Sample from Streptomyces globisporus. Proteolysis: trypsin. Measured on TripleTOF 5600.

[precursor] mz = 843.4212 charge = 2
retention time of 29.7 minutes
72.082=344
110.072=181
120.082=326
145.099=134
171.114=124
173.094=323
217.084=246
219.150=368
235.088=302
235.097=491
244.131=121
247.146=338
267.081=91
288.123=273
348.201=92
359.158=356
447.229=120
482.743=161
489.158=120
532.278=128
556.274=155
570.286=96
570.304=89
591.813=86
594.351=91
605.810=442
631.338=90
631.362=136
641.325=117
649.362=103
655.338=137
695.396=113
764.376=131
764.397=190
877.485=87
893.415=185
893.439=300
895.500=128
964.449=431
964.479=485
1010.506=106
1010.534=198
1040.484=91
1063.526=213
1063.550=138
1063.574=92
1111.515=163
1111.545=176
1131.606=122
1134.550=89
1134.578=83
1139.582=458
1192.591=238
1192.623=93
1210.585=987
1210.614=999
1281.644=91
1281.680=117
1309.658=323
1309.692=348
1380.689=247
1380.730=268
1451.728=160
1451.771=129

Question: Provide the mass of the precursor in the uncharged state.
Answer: Taking the proton mass 1.00728 off the m/z and then multiplying by 2 gives 1684.828 Da.

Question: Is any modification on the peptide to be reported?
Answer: No modifications to list.

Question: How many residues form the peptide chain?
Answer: 16 residues long.

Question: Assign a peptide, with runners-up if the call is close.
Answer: VFPIHTTVDEAVAATD (prob. 0.99)

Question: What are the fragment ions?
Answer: {"235.088": "y2", "247.146": "b2", "594.351": "b5", "695.396": "b6", "895.500": "b8", "1010.534": "b9", "1139.582": "b10", "570.286": "b10++", "1210.614": "b11", "605.810": "b11++", "1309.692": "b12", "655.338": "b12++", "1380.730": "b13", "1451.771": "b14", "217.084": "y2-H2O", "288.123": "y3-H2O", "359.158": "y4-H2O", "877.485": "b8-H2O", "1192.591": "b11-H2O", "219.150": "a2", "145.099": "internal-AT-CO", "171.114": "internal-AV", "173.094": "internal-AT", "244.131": "internal-AAT", "72.082": "imm V", "110.072": "imm H", "120.082": "imm F"}

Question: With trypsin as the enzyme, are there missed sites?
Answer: Missed cleavages: none.

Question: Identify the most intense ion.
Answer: Ion: b11. m/z: 1210.614. Corresponds to the first 11 residues (VFPIHTTVDEA), charge 1+.

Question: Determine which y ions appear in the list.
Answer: y2.